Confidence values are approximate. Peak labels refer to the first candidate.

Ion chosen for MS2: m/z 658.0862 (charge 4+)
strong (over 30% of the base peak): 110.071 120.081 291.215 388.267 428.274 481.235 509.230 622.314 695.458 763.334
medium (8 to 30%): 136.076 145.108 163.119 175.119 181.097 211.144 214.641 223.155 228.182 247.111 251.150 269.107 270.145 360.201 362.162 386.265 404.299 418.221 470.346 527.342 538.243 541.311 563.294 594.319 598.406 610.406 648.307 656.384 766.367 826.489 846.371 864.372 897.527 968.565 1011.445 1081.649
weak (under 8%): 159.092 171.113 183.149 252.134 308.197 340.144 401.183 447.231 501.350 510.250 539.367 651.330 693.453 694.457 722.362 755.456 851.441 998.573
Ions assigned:
110.071: immonium H
120.081: immonium F
145.108: intact tag
214.641: y2²⁺
252.134: internal PTA-H2O
270.145: internal PTA
291.215: y1
340.144: internal AMH
360.201: b2
401.183: internal PTAM
428.274: y2
447.231: b3
527.342: y3
538.243: internal PTAMH
648.307: b5
651.330: internal PTAMHI
656.384: y4
755.456: y5
763.334: b6
826.489: y6
846.371: b7-H2O
897.527: y7
968.565: y8
1011.445: b8
1081.649: y9
Ranking:
#1 (+144.10)-SQSSNDTFPTAMHIAAAVEVHK(+144.10), probability 99%
Calculated mass: 2628.3210 Da
Intensity explained: 39%
Measured neutral mass: 2628.316 Da

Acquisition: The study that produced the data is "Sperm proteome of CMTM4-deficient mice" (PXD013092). Sample: Mus musculus. Sample conditions: material: sperm; itraq mix: Cmtm4 knockout and wild type. Cleavage enzyme: trypsin. The instrument in this experiment was Q Exactive.